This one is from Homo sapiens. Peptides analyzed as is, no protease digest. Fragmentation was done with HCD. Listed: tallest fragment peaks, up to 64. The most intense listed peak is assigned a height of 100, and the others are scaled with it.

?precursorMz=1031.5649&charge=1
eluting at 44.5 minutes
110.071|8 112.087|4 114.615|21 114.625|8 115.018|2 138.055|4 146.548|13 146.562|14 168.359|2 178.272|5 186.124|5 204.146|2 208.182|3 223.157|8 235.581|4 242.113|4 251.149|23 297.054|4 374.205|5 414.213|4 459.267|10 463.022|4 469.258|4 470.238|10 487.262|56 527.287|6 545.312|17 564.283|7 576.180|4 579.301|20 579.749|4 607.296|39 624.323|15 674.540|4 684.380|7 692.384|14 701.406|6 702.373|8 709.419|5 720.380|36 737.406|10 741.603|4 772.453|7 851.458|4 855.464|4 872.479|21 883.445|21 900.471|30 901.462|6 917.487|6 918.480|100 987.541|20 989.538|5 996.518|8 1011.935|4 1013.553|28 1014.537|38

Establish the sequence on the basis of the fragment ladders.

The precursor is at m/z 1031.5649, its charge is 1+, and its neutral mass is 1030.558 Da.

We read the y series from the C-terminus, starting from water plus a proton (19.018):
y ion 545.312: +526.294 = a gap, left open
y ion 701.406: +156.094 = R
y ion 772.453: +71.047 = A
Final y -> MH+: 259.11 = a mass that would fit C + R, or M + Q

With a proton (1.007) as the starting point, the b ladder from the N-terminus reads:
b ion 487.262: +486.255 = a gap, left open
b ion 624.323: +137.061 = H
b ion 737.406: +113.083 = L/I
b ion 900.471: +163.065 = Y
Spacing between the final b ion and MH+ minus water: 113.08 = L/I

From these steps alone: {259.11}ARHLYL. Mass does not tell L from I, so L stands for either.

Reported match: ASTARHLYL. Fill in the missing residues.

- AST: calculated 259.117, observed 259.11
The whole peptide comes to 1030.556 Da, against 1030.558 measured.

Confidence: 0.99
Interpreted peaks: 110.071 imm(H); 112.087 imm(R-NH3); 223.157 HL-CO internal; 251.149 HL internal; 414.213 HLY internal; 459.267 a5; 469.258 b5-H2O; 470.238 b5-NH3; 487.262 b5; 545.312 y4; 607.296 b6-NH3; 624.323 b6; 684.380 y5-NH3; 701.406 y5; 720.380 b7-NH3; 737.406 b7; 772.453 y6; 872.479 a8; 883.445 b8-NH3; 900.471 b8; 1013.553 parent-H2O; 1014.537 parent-NH3